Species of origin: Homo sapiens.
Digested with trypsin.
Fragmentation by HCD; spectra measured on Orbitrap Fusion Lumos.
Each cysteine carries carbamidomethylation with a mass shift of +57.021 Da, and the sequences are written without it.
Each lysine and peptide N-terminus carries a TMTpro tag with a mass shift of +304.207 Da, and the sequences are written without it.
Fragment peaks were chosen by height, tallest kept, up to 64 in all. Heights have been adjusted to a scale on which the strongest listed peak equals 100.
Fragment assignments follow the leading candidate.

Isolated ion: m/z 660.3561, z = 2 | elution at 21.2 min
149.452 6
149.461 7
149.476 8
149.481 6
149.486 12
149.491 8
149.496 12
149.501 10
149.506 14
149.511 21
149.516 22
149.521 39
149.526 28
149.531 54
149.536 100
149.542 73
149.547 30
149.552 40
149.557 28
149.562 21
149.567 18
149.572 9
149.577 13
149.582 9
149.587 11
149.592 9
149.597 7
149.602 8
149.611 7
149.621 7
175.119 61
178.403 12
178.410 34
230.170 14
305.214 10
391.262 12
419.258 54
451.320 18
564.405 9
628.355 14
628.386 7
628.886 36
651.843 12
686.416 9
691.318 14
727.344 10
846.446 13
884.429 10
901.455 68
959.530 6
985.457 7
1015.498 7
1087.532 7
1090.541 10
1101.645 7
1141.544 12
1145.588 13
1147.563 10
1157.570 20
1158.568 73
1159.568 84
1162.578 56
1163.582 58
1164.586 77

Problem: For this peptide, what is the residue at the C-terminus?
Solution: Arginine, symbol R.

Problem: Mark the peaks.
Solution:
y1	175.119
y6	691.318
y8	901.455
b1	419.258
b4	686.416
b5	846.446
b6	959.530
b8	1145.588
y8-NH3	884.429
a1	391.262
precursor-NH3 2+	651.843
intact tag	305.214

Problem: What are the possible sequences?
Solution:
#1 NPIGCLADR	secure, 99%

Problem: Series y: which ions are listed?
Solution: y1, y6 and y8.

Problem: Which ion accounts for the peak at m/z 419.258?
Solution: That's b1 at m/z 419.258, in other words the first residue (N), charge 1+.